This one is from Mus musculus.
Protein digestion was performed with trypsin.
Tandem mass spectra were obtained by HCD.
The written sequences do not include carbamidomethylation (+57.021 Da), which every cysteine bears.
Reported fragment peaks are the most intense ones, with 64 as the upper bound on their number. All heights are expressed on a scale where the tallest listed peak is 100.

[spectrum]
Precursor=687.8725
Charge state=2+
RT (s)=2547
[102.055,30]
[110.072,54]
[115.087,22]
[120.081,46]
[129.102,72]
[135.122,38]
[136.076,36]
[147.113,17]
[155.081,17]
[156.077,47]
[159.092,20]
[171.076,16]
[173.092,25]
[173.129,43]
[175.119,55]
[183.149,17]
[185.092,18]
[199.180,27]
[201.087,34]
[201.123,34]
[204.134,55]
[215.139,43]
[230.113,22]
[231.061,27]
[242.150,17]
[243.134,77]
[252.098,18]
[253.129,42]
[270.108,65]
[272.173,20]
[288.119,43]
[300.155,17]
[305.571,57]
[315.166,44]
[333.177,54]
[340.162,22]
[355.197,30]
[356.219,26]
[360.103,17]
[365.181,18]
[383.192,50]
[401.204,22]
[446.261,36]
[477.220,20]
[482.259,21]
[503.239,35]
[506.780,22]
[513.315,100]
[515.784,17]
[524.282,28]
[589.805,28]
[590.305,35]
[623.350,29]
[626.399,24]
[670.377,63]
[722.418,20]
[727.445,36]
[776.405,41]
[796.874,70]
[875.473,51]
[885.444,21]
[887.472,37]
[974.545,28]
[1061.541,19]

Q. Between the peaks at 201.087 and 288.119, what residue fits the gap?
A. That is a gap of 87.032, so it matches serine (S) (residue mass 87.032).

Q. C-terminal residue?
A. Histidine, symbol H.

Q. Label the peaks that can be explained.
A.
156.077 y1
253.129 y2
340.162 y3
477.220 y4
590.305 y5
776.405 y7
875.473 y8
974.545 y9
623.350 y12++
201.087 b2
288.119 b3
401.204 b4
270.108 b3-H2O
383.192 b4-H2O
482.259 b5-H2O
102.055 a1
173.092 a2
110.072 Imm-H

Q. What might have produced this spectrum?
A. EASIVVSVLHSPH (99%)

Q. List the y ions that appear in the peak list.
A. y1, y2, y3, y4, y5, y7, y8, y9 and y12.